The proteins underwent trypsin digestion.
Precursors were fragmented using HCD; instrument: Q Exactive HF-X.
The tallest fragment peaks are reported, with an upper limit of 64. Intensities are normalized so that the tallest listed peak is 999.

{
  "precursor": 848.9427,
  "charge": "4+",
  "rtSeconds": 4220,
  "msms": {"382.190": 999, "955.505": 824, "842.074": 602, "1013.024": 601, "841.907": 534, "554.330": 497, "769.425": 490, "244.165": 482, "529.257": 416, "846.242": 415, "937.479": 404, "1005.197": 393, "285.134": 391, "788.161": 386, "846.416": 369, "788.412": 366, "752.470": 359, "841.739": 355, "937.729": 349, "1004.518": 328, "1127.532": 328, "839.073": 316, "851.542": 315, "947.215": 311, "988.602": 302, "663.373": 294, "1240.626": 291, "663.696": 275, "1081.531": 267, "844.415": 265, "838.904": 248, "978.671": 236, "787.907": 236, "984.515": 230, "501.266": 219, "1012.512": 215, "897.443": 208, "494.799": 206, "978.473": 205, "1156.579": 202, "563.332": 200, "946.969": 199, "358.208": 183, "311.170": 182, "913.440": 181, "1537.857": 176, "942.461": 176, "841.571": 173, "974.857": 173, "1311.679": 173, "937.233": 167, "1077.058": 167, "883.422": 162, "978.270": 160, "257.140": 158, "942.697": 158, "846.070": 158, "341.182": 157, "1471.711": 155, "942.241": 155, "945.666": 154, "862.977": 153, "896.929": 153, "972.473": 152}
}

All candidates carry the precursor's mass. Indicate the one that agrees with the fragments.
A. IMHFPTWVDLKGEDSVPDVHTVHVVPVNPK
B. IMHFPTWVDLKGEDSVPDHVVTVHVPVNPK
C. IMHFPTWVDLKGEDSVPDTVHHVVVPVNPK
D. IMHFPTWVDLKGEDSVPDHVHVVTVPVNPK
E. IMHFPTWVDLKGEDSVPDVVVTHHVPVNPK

IMHFPTWVDLKGEDSVPDTVHHVVVPVNPK, choice C. Totals of matched b and y ions: 19 for A, 16 for B, 21 for C, 16 for D and 16 for E.

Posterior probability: 0.99
Assigned peaks: 244.165 [y2], 257.140 [HF-CO internal], 285.134 [HF internal], 311.170 [PVN internal], 341.182 [y3-NH3], 358.208 [y3], 382.190 [b3], 494.799 [y9++], 501.266 [a4], 529.257 [b4], 554.330 [y5], 563.332 [y10++], 752.470 [y7], 769.425 [y14++], 787.907 [y28++++], 788.161 [y28++++ 13C], 788.412 [y28++++ 13C2], 851.542 [y8], 913.440 [b7], 955.505 [y26+++], 984.515 [y18++], 988.602 [y9], 1004.518 [y27+++], 1012.512 [b8], 1013.024 [y19++], 1077.058 [y20++], 1127.532 [b9], 1240.626 [b10], 1537.857 [y14]